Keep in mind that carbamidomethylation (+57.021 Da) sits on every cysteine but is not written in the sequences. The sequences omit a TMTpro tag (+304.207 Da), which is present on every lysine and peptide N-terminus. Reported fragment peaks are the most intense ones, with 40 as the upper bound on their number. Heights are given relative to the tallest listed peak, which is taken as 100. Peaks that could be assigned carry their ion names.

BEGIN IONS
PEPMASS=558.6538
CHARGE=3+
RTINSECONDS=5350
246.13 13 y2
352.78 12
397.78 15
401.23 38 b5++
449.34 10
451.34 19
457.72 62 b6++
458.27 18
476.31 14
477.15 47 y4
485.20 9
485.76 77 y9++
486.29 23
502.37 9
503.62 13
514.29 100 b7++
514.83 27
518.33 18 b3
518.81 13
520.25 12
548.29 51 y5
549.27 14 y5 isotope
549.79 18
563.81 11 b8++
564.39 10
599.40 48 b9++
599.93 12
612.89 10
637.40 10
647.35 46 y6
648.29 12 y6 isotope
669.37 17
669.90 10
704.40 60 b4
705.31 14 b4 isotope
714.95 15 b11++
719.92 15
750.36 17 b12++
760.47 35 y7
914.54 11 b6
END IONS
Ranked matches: {"AAAWPILVACAAR": "very strong, 99%"}
Modifications: only the fixed ones | Calculated monoisotopic mass: 1672.9408 Da | Matched intensity: 70% | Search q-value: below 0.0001 | Protein: Uncharacterized protein (KY5_0196, A0A291Q141) | Organism: Streptomyces formicae | Observed mass: 1672.940 Da

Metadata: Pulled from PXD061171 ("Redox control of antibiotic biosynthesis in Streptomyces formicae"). The sample material stems from Streptomyces formicae. Sample conditions: material: whole-cell biomass; medium: SFM agar; time: 5 days growth. enzyme=trypsin. Fragmentation: CID; instrument: Orbitrap Eclipse. Fragments were measured at unit resolution, so match them within 0.5 m/z.